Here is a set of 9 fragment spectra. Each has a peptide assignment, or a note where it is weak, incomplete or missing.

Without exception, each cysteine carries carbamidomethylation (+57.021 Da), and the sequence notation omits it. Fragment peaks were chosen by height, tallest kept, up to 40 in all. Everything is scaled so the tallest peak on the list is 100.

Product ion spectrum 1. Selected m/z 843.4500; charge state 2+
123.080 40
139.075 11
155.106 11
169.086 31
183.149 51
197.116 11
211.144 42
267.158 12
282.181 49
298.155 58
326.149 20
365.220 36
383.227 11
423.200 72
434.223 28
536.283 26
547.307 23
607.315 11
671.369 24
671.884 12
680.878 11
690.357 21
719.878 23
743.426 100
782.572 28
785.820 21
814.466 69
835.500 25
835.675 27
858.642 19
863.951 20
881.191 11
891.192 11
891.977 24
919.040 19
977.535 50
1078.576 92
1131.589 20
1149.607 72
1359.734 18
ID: (+42.01)-HFPLATYAPVISAEK (very strong)
Fragment annotation: 282.181 PLA internal; 383.227 PLAT internal; 434.223 y4; 547.307 y5; 671.369 y13-H2O^2; 743.426 y7; 814.466 y8; 977.535 y9; 1078.576 y10; 1131.589 y11-H2O; 1149.607 y11; 1359.734 y13

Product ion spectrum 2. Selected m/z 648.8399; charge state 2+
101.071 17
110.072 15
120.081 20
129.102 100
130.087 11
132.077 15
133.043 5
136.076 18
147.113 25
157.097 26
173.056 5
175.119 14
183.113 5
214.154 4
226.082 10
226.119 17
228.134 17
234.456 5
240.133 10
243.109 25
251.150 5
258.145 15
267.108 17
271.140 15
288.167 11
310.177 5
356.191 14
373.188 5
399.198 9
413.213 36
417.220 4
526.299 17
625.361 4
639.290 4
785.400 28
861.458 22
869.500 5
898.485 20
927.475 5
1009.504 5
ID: (+43.01)-LNQLCVLHEK (very strong)
Protein's organism: Homo sapiens
Fragment annotation: 101.071 immonium Q; 110.072 immonium H; 129.102 a1; 130.087 y1-NH3; 133.043 immonium C(cam); 147.113 y1; 157.097 b1; 243.109 NQ internal; 251.150 LH internal; 258.145 y2-H2O; 267.108 HE internal; 271.140 b2; 356.191 NQL internal; 373.188 LCV internal; 399.198 b3; 413.213 y3; 526.299 y4; 625.361 y5; 785.400 y6; 898.485 y7; 1009.504 y8-NH3

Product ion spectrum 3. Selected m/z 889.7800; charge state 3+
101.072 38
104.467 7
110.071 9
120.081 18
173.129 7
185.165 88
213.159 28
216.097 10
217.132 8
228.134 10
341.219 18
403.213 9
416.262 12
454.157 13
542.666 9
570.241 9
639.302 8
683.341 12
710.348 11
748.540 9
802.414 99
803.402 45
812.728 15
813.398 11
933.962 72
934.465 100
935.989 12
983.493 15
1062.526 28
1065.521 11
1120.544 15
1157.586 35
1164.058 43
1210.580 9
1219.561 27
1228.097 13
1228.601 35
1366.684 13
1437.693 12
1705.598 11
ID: LVQSDGTVPFWAHAGN(+0.98)AIPSSDQIR (strong)
Protein's organism: Homo sapiens
Fragment annotation: 101.072 immonium Q; 110.071 immonium H; 120.081 immonium F; 185.165 a2; 213.159 b2; 216.097 QS internal; 228.134 VQ internal; 341.219 b3; 416.262 y3; 639.302 PFWAH internal; 683.341 b7-H2O; 710.348 y14-H2O^2; 802.414 y7; 803.402 y15-H2O^2; 934.465 y17^2; 1120.544 y21^2; 1164.058 y22^2; 1219.561 y23-NH3^2; 1228.097 y23^2; 1228.601 y23^2 isotope; 1366.684 y13; 1437.693 y14

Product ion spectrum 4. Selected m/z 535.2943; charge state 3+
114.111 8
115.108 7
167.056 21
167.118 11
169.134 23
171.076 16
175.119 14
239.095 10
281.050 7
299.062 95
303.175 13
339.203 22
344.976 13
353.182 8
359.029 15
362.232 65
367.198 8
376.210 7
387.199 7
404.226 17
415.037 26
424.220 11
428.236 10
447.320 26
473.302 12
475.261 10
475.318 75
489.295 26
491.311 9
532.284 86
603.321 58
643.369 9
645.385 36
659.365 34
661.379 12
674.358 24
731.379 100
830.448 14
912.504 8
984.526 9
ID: (+42.01)-GPRGIPGPVGAAGATGAR (very strong)
Protein's organism: Homo sapiens
Fragment annotation: 175.119 y1; 303.175 y3; 387.199 y4-NH3; 404.226 y4; 475.261 y5; 532.284 y6; 603.321 y7; 659.365 b7-H2O; 674.358 y8; 731.379 y9; 830.448 y10; 912.504 b10-H2O; 984.526 y12

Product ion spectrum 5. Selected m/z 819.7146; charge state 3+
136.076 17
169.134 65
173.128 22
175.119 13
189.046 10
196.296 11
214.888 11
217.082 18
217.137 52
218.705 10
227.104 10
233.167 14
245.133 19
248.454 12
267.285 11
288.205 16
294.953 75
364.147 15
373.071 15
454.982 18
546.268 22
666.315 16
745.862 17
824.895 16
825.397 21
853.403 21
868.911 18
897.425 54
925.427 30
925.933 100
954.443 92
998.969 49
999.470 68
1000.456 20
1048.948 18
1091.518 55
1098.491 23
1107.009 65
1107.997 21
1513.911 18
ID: LMSEFGGSGTGGWVHGVSFSASGSR (strong)
Protein's organism: Homo sapiens
Fragment annotation: 175.119 y1; 217.137 a2; 245.133 b2; 546.268 y11^2; 745.862 y15^2; 824.895 y17^2; 825.397 y17^2 isotope; 925.427 y20^2; 998.969 y21^2; 999.470 y21^2 isotope; 1091.518 y11; 1098.491 b23^2; 1107.009 y23^2

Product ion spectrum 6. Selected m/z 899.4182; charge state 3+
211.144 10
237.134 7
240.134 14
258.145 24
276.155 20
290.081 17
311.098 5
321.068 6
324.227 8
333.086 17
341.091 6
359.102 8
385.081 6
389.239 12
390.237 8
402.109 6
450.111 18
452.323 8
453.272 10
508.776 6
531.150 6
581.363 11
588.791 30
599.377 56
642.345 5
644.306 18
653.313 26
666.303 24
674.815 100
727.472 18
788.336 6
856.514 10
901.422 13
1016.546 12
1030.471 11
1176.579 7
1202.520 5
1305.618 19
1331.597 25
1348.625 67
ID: CENQ(+0.98)DSISSKLKECCEKPLLEK (weak) / CEN(+0.98)QDSISSKLKECCEKPLLEK (weak) / CENQDSISSKLKECCEKPLLEK picked at isotope +1 (very weak)
Protein's organism: Homo sapiens
Fragment annotation, taking the likeliest candidate: 211.144 PL internal; 258.145 y2-H2O; 276.155 y2; 290.081 b2; 321.068 CC internal; 324.227 PLL internal; 389.239 y3; 450.111 ECC internal; 452.323 KPLL internal; 453.272 PLLE internal; 508.776 y8^2; 581.363 y5-H2O; 588.791 y9^2; 599.377 y5; 644.306 y10-H2O^2; 653.313 y10^2; 727.472 y6; 856.514 y7; 1016.546 y8; 1176.579 y9; 1305.618 y10; 1348.625 p^2

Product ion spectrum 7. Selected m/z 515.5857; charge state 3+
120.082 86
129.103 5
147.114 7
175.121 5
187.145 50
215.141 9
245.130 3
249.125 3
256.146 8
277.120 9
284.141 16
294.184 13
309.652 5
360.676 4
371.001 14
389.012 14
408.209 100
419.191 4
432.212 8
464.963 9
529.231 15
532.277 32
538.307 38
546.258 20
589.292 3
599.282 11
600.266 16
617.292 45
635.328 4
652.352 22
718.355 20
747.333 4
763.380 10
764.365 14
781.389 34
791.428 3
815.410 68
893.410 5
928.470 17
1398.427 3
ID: KSTDNAFENPFFK (very strong)
Protein's organism: Homo sapiens
Fragment annotation: 120.082 immonium F; 129.103 y1-H2O; 147.114 y1; 245.130 PF internal; 249.125 FE-CO internal; 277.120 FE internal; 294.184 y2; 432.212 b4; 529.231 b5-NH3; 538.307 y4; 546.258 b5; 599.282 b6-H2O; 600.266 b6-NH3; 617.292 b6; 635.328 y5-NH3; 652.352 y5; 747.333 b7-NH3; 763.380 y6-H2O; 764.365 b7; 781.389 y6; 893.410 b8; 928.470 y7

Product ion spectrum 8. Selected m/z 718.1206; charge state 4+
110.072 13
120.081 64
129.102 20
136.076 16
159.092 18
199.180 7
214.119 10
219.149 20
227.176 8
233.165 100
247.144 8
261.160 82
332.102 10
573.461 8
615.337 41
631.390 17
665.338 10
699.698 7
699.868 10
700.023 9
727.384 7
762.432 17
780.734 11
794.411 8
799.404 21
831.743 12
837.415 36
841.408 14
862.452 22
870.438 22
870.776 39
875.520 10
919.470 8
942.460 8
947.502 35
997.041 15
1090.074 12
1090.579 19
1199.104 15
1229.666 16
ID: IFVNGCWVGIHKDPEQLMN(+0.98)TLRKL (weak) / IFVNGCWVGIHKDPEQ(+0.98)LMNTLRKL (weak)
The doubt is over which residue is modified.
Protein's organism: Homo sapiens
Fragment annotation, taking the likeliest candidate: 110.072 immonium H; 120.081 immonium F; 159.092 immonium W; 219.149 FV-CO internal; 233.165 a2; 247.144 FV internal; 261.160 b2; 615.337 y10-NH3^2; 665.338 b17^3; 799.404 y20^3; 837.415 y21^3; 862.452 y14^2; 870.438 y22^3; 870.776 b22^3; 919.470 y23^3; 947.502 y16^2; 997.041 y17^2; 1090.074 y18^2; 1090.579 y18^2 isotope

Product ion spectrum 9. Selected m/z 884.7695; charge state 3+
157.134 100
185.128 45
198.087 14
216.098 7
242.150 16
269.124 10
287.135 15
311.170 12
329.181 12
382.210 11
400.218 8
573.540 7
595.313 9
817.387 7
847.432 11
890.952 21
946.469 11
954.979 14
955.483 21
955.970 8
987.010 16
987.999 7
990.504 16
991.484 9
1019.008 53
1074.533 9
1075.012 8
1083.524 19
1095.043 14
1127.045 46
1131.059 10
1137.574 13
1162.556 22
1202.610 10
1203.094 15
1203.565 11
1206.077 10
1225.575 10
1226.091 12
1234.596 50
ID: AIGSASEGAQSSLQ(+0.98)EVYHKSMTLKE (strong)
Protein's organism: Homo sapiens
Fragment annotation: 157.134 a2; 185.128 b2; 198.087 QS-H2O internal; 216.098 QS internal; 242.150 b3; 269.124 AQS-H2O internal; 287.135 AQS internal; 311.170 y5^2; 329.181 b4; 382.210 b5-H2O; 400.218 b5; 847.432 y14^2; 890.952 y15^2; 946.469 y16-NH3^2; 954.979 y16^2; 955.483 y16^2 isotope; 990.504 y17^2; 1019.008 y18^2; 1074.533 y19-H2O^2; 1075.012 y19-NH3^2; 1083.524 y19^2; 1127.045 y20^2; 1162.556 y21^2; 1206.077 y22^2; 1225.575 y23-H2O^2; 1226.091 y23-NH3^2; 1234.596 y23^2

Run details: This one is from Homo sapiens. Precursors were fragmented using HCD.